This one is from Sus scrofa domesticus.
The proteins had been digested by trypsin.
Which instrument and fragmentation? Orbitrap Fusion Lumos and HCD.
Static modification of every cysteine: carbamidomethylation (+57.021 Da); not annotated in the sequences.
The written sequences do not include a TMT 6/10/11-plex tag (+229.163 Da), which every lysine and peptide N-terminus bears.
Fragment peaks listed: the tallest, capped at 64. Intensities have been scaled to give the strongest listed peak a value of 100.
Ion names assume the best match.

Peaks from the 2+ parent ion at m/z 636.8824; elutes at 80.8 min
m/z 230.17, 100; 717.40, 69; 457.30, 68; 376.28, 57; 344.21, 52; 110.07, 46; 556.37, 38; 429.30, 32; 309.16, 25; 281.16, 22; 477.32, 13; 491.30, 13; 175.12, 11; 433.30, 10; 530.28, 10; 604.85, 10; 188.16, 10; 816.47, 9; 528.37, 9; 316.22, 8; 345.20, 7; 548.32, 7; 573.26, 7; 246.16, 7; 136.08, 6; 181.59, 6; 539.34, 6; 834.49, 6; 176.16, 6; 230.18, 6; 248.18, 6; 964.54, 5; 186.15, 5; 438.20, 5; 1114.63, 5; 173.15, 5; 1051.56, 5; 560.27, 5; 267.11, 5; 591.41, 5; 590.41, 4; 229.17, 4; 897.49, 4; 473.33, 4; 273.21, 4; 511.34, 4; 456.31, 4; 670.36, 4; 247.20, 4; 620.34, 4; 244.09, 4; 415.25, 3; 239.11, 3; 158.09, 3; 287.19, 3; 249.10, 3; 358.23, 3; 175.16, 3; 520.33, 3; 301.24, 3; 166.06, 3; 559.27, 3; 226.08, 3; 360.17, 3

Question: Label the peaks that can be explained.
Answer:
- 376.28: y1 +K
- 491.30: y2 +D
- 620.34: y3 +E
- 717.40: y4 +P
- 816.47: y5 +V
- 344.21: b1 +N
- 457.30: b2 +L
- 556.37: b3 +V
- 897.49: b6 +PED
- 539.34: b3-NH3
- 316.22: a1
- 429.30: a2
- 528.37: a3
- 230.17: cleaved tag

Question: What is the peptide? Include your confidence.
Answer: NLVPEDK
P(correct): 99%
Alternatives: none

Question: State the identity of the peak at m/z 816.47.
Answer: The identity of the m/z 816.47 peak is y5: the last 5 residues (VPEDK), charge 1+.

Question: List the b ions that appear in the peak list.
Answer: b1, b2, b3 and b6.

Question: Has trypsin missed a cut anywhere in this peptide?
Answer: Zero missed sites.

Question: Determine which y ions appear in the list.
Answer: y1, y2, y3, y4 and y5.